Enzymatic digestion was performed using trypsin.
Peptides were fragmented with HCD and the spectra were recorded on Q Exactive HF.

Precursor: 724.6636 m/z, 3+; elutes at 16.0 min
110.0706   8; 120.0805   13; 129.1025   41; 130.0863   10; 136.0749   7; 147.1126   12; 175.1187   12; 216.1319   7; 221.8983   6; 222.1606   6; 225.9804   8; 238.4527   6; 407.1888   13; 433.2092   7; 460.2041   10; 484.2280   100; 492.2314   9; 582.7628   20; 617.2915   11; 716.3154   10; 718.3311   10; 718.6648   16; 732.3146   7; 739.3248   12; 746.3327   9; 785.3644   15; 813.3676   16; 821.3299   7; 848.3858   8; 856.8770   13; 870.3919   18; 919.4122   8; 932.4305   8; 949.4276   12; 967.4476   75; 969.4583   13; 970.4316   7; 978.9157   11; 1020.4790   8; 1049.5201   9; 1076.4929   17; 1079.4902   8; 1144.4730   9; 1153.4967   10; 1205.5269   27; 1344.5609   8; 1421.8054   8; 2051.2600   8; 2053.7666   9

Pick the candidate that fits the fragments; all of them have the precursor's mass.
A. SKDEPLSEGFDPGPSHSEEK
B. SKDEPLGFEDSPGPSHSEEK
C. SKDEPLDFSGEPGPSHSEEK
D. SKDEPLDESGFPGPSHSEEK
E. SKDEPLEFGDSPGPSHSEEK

Option: C; peptide: SKDEPLDFSGEPGPSHSEEK. Series b and y, matched ions: 13 for A, 13 for B, 17 for C, 14 for D and 13 for E.

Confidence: confident
Fragment ions: 110.0706 H immonium, 120.0805 F immonium, 129.1025 y1-H2O, 130.0863 y1-NH3, 147.1126 y1, 216.1319 b2, 407.1888 y7²⁺, 460.2041 b4, 484.2280 y9²⁺, 492.2314 y4, 617.2915 int. PLDFSG, 716.3154 y6, 718.6648 prec-H2O³⁺, 785.3644 b7, 813.3676 y7, 848.3858 y16-NH3²⁺, 856.8770 y16²⁺, 870.3919 y8, 932.4305 b8, 949.4276 y9-H2O, 967.4476 y9, 970.4316 y18-NH3²⁺, 978.9157 y18²⁺, 1076.4929 b10, 1153.4967 y11, 1205.5269 b11